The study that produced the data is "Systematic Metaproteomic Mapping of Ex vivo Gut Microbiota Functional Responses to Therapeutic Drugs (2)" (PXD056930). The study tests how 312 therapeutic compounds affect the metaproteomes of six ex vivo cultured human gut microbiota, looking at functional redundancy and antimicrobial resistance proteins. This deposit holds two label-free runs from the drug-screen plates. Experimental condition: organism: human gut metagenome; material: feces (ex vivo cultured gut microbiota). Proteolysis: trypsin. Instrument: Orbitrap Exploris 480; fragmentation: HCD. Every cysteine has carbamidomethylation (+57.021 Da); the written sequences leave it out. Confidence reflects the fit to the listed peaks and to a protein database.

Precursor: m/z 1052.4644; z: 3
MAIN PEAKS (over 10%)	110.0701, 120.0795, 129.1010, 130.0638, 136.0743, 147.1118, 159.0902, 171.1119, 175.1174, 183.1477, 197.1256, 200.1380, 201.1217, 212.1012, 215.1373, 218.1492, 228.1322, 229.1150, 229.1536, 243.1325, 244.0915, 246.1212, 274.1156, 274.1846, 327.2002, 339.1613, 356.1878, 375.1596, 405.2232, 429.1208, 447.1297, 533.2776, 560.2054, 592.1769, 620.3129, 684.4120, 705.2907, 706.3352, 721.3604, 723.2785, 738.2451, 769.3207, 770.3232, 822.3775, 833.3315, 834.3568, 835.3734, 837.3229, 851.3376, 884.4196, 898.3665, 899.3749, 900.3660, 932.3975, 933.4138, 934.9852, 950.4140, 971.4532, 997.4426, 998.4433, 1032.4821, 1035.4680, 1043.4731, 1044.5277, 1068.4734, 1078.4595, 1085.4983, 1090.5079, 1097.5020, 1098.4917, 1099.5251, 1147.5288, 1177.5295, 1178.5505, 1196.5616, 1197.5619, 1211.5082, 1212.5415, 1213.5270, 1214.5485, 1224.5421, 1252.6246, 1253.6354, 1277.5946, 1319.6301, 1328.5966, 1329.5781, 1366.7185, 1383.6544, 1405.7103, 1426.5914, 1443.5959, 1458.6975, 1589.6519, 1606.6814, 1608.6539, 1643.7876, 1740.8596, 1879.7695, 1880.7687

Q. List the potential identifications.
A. IDDDTYQVQVVSWYDNENSYTSQMVR
Estimated probability: 99%

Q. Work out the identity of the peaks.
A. 175.1174 = y1 +R, 274.1846 = y2 +V, 405.2232 = y3 +M, 533.2776 = y4 +Q, 620.3129 = y5 +S, 721.3604 = y6 +T, 884.4196 = y7 +Y, 971.4532 = y8 +S, 1085.4983 = y9 +N, 1214.5485 = y10 +E, 1328.5966 = y11 +N, 1443.5959 = y12 +D, 1606.6814 = y13 +Y, 1879.7695 = y15 +SW, 229.1150 = b2 +ID, 560.2054 = b5 +DDT, 723.2785 = b6 +Y, 851.3376 = b7 +Q, 950.4140 = b8 +V, 1078.4595 = b9 +Q, 1177.5295 = b10 +V, 1068.4734 = y9-NH3, 1426.5914 = y12-NH3, 1589.6519 = y13-NH3, 833.3315 = b7-H2O, 932.3975 = b8-H2O, 201.1217 = a2, 200.1380 = int QV-CO, 228.1322 = int QV, 244.0915 = int NE, 246.1212 = int SW-CO, 274.1156 = int SW, 327.2002 = int VQV, 356.1878 = int QVQ, 447.1297 = int DDDT, 136.0743 = imm Y, 159.0902 = imm W, 1880.7687 = y15 iso1

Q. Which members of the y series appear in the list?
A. y1, y2, y3, y4, y5, y6, y7, y8, y9, y10, y11, y12, y13 and y15.

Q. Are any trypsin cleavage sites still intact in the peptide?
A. No.

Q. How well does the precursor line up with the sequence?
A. Theoretical m/z = 1052.4681, thus error = -3.5 ppm.